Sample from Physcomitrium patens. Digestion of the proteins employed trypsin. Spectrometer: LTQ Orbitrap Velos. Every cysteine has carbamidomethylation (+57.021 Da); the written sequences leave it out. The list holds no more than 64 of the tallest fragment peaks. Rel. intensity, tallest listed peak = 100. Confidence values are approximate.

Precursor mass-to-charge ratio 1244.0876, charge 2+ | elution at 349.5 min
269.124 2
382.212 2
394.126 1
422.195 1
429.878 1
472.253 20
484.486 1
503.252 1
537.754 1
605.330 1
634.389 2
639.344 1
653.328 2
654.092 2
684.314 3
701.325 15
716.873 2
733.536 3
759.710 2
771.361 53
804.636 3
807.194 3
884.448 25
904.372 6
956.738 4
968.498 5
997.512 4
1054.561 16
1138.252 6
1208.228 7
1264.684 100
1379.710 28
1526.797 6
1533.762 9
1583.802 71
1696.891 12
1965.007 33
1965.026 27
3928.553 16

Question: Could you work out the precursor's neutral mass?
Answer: 2486.161 Da, obtained as 2 × (m/z − 1.00728).

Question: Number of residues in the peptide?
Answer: A total of 23 residues.

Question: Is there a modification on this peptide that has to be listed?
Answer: No reportable modification.

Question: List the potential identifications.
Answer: DDYEPGNLGFDPLGLLPSDPAER
Est. probability: 99%
Close rivals: n/a

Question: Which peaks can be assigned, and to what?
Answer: int PGN (269.124) | b3 (394.126) | y4 (472.253) | y7 (771.361) | y8 (884.448) | b8 (904.372) | y9 (997.512) | y10 (1054.561) | y12 (1264.684) | y13 (1379.710) | y14 (1526.797) | y15 (1583.802) | y16 (1696.891) | y19 (1965.007)

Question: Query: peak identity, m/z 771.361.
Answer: m/z 771.361 = y7; the last 7 residues (PSDPAER), charge 1+.

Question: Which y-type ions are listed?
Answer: y4, y7, y8, y9, y10, y12, y13, y14, y15, y16 and y19.

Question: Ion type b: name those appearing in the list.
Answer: b3 and b8.

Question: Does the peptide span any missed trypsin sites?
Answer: None present.